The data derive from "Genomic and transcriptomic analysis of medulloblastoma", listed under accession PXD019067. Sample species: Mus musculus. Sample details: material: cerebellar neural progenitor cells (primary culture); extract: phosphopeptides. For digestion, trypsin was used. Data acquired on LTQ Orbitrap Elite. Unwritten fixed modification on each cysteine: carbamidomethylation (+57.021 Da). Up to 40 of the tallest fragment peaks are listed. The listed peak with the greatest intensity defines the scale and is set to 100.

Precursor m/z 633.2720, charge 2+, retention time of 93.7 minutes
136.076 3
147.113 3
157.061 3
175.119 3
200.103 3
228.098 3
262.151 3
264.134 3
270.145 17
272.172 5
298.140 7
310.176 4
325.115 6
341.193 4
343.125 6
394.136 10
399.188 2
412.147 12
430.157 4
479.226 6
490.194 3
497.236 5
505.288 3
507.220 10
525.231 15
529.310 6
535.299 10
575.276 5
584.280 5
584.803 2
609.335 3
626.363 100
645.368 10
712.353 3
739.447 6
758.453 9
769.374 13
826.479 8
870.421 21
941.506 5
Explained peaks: y1 +K at 147.113 | y2 +Y at 310.176 | y6 at 712.353 | y7 +G at 769.374 | y8 +T at 870.421 | b3-H3PO4 at 298.140 | b4-H3PO4 at 399.188 | precursor-H3PO4^2 at 584.280 | Imm-Y at 136.076
Top candidate: DS(ph)LTGSSDLYK, probability 99%
Formula: C50H81N12O24P | Monoisotopic mass: 1264.5224 Da | Precursor error: +5.5 ppm | Cleavages seen: 5 of 10 | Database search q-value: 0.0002 | Source protein: Pumilio homolog 1 (Pum1, Q80U78) | Protein positions: 709-719 | Protein's organism: Mus musculus | Measured neutral mass: 1264.529 Da